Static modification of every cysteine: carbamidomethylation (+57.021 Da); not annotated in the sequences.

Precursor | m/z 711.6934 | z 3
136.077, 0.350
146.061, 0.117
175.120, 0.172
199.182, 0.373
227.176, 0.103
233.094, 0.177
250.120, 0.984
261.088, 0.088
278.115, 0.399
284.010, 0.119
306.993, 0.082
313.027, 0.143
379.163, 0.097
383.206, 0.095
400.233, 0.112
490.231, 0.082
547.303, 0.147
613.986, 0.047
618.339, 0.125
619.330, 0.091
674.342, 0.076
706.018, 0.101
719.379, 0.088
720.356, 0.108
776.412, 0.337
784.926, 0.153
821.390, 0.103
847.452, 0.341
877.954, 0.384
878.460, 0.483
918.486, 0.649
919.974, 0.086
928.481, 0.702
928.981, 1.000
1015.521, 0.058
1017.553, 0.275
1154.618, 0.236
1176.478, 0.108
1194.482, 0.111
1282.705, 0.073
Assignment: NYTGESQAKHVAAGTAFPQR
Estimated probability: 99%
PTMs: none; Chemical formula: C92H141N29O30; Precursor error: +8.6 ppm; Bonds covered: 13 of 19; Measured neutral mass: 2132.058 Da
Peak annotations: 136.077 imm(Y), 175.120 y1, 250.120 a2, 261.088 b2-NH3, 278.115 b2, 379.163 b3, 383.206 y3-NH3, 400.233 y3, 490.231 b9^2, 547.303 y4, 618.339 y5, 706.018 precursor-NH3^3, 776.412 y7, 784.926 y15^2, 847.452 y8, 877.954 y17^2, 878.460 y17^2 isotope, 918.486 y9, 919.974 y18-NH3^2, 928.481 y18^2, 928.981 y18^2 isotope, 1017.553 y10, 1154.618 y11, 1282.705 y12

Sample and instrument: Sample from Homo sapiens. Digest: trypsin. Method used for fragmentation: HCD.